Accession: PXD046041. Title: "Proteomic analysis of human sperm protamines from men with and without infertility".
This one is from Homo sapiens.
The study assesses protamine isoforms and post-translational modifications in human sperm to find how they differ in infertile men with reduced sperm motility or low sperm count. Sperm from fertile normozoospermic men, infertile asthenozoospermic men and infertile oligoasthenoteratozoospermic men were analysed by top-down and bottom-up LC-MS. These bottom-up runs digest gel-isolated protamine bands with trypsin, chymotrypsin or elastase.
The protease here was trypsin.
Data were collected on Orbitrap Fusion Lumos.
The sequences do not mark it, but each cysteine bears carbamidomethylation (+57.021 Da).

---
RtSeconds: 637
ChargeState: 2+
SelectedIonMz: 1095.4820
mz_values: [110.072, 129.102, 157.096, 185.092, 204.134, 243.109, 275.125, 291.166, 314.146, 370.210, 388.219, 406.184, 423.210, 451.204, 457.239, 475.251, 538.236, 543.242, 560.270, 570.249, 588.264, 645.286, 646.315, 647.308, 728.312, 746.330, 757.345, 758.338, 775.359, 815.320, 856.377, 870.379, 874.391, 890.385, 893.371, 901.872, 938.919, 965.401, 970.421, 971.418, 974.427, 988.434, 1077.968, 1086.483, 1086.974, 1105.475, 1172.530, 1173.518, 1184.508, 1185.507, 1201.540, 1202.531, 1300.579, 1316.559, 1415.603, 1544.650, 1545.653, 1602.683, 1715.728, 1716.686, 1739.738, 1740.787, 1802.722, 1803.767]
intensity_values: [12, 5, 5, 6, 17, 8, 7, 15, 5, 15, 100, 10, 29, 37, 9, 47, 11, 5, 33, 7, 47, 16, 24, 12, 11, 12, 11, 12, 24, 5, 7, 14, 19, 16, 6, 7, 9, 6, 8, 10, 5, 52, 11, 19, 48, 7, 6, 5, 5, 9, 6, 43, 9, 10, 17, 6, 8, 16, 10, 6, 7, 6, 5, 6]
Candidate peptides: {"GGQAHHGTQNPSQDQ(deam)GNSPSGK": "65%", "GGQAHHGTQNPSQDQGN(deam)SPSGK": "30%"}
The doubt is over which residue is modified.
Protein match: Semenogelin-2 (SEMG2, Q02383) | Location: 132-153 | Organism: Homo sapiens | Neutral mass: 2188.949 Da
Assignments under the best match:
- y2, 204.134
- y3, 291.166
- y4, 388.219
- y5, 475.251
- y7, 646.315
- y8, 775.359
- y9, 890.385
- y11, 1105.475
- y12, 1202.531
- y13, 1316.559
- y16, 1602.683
- y17, 1739.738
- y17++, 870.379
- y18++, 938.919
- y19++, 974.427
- b3, 243.109
- b4, 314.146
- b5, 451.204
- b6, 588.264
- b7, 645.286
- b8, 746.330
- b9, 874.391
- b10, 988.434
- b11++, 543.242
- b12, 1172.530
- b13, 1300.579
- b14, 1415.603
- b15, 1544.650
- b17, 1715.728
- b18, 1802.722
- b18++, 901.872
- y1-H2O, 129.102
- y4-H2O, 370.210
- y5-H2O, 457.239
- y8-H2O, 757.345
- y8-NH3, 758.338
- y12-H2O, 1184.508
- y12-NH3, 1185.507
- b6-H2O, 570.249
- b9-H2O, 856.377
- b10-H2O, 970.421
- b10-NH3, 971.418
- b18-NH3++, 893.371
- a5, 423.210
- a6, 560.270
- precursor-H2O++, 1086.483
- precursor-NH3++, 1086.974
- int(PS-CO), 157.096
- int(PS), 185.092
- int(HH), 275.125
- imm(H), 110.072
- b15 M+1, 1545.653